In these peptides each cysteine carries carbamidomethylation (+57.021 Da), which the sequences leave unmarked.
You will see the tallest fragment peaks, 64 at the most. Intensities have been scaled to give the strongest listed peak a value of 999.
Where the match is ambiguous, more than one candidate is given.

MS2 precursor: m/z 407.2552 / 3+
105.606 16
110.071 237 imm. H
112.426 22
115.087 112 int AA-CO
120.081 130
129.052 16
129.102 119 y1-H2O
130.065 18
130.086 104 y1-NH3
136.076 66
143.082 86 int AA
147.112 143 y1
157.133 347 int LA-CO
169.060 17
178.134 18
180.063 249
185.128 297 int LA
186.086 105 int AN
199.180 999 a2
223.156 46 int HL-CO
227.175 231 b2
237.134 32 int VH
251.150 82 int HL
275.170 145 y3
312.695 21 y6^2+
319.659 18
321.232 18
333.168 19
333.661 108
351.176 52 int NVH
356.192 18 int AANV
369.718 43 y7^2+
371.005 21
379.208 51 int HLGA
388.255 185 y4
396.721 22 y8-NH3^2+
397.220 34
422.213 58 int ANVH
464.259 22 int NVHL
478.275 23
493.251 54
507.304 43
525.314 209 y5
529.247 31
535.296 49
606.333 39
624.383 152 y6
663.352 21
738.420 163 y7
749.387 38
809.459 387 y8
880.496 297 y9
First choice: LLLAANVHLGAK
Posterior probability: 99%
Chemical formula: C56H98N16O14
Monoisotopic mass: 1218.7448 Da
Share of listed intensity explained: 82%
Bond coverage: 9 of 11
Source protein: Small ribosomal subunit protein uS2 (RPS0, A0AAV5QVG1)
Protein positions: 16-27
Neutral mass: 1218.744 Da
Residues whose order the peaks leave open: G10-A11

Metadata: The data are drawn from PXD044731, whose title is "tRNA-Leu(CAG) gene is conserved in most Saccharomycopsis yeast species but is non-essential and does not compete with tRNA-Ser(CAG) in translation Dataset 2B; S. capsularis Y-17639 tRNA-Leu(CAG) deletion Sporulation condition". organism=Saccharomycopsis capsularis. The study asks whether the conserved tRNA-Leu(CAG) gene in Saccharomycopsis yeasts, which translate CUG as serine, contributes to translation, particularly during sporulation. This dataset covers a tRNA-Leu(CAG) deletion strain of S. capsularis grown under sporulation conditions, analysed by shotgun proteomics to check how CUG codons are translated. The enzyme used for digestion was trypsin. Acquisition instrument: Q Exactive. These are deconvoluted peaks, so an ion of higher charge, the precursor included, can appear at its 1+ m/z.